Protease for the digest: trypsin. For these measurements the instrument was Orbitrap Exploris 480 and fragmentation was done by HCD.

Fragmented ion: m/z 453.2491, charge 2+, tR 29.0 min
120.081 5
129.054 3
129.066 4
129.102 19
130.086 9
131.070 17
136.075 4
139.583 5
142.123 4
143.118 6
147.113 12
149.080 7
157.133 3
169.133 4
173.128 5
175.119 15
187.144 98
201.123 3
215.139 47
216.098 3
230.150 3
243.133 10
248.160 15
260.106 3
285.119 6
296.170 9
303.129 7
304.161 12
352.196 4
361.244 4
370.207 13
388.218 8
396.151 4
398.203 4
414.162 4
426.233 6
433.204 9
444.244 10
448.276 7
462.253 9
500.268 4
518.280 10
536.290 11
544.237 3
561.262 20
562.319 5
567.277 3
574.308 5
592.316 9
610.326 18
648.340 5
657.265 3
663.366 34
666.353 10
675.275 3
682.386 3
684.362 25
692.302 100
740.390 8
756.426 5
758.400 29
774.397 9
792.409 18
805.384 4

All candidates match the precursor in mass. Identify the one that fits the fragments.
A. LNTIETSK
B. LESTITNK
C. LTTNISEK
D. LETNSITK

D, that is, LETNSITK. b and y ions matched: 2 for A, 4 for B, 3 for C and 8 for D.

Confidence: 0.99
What each peak is:
* 129.102 = y1-H2O
* 130.086 = y1-NH3
* 147.113 = y1
* 215.139 = a2
* 230.150 = y2-H2O
* 243.133 = b2
* 248.160 = y2
* 285.119 = internal TNS-H2O
* 303.129 = internal TNS
* 361.244 = y3
* 444.244 = prec-H2O++
* 448.276 = y4
* 562.319 = y5
* 663.366 = y6
* 774.397 = y7-H2O
* 792.409 = y7